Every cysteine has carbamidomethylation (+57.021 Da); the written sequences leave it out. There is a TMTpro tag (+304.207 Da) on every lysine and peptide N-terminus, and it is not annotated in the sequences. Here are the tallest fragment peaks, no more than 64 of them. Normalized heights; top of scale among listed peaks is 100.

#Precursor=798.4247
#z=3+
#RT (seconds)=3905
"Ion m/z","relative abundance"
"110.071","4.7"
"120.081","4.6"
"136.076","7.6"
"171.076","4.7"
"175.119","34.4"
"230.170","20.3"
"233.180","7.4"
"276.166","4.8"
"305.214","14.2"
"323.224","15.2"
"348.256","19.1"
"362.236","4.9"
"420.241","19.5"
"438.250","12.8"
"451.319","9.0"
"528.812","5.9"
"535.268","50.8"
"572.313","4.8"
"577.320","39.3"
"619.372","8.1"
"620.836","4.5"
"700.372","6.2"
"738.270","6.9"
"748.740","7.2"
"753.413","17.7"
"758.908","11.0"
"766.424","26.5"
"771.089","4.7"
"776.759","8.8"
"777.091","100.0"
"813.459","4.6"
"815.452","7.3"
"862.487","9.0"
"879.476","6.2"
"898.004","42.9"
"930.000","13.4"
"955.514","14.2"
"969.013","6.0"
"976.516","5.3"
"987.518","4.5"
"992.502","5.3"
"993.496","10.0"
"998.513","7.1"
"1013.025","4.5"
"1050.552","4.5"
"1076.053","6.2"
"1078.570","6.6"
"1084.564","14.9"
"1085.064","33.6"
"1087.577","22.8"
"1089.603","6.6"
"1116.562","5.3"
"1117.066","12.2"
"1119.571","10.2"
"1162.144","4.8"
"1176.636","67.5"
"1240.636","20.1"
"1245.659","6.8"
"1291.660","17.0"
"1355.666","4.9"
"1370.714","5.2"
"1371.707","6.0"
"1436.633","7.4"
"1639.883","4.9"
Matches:
1. DN[Deamidated]AKN[Deamidated]SLYLQM[Oxidation]NSLR, 99%
PTMs: deamidation on N2, deamidation on N5 and oxidation on M11
Monoisotopic mass: 2392.2554 Da
Measured neutral mass: 2392.252 Da
Residues the ladder does not order: A3-K4, L7-Y8, M11-L14
Interpreted peaks:
mz,ion
175.12,y1
1240.64,y10
1355.67,y11
930.00,y13^2
987.52,y14^2
420.24,b1
535.27,b2
577.32,b5^2
620.84,b6^2
758.91,b8^2
815.45,b9^2
879.48,b10^2
572.31,y5-CH4SO
700.37,y6-CH4SO
813.46,y7-CH4SO
976.52,y8-CH4SO
1089.60,y9-CH4SO
1176.64,y10-CH4SO
1291.66,y11-CH4SO
898.00,y13-CH4SO^2
955.51,y14-CH4SO^2
777.09,p-CH4SO^3
619.37,internal-N[Deamidated]AK
136.08,Imm-Y
305.21,intact tag

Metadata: The sample analysed here came from Homo sapiens. Proteins were cut into peptides with trypsin. Fragmentation by HCD; spectra measured on Orbitrap Exploris 480.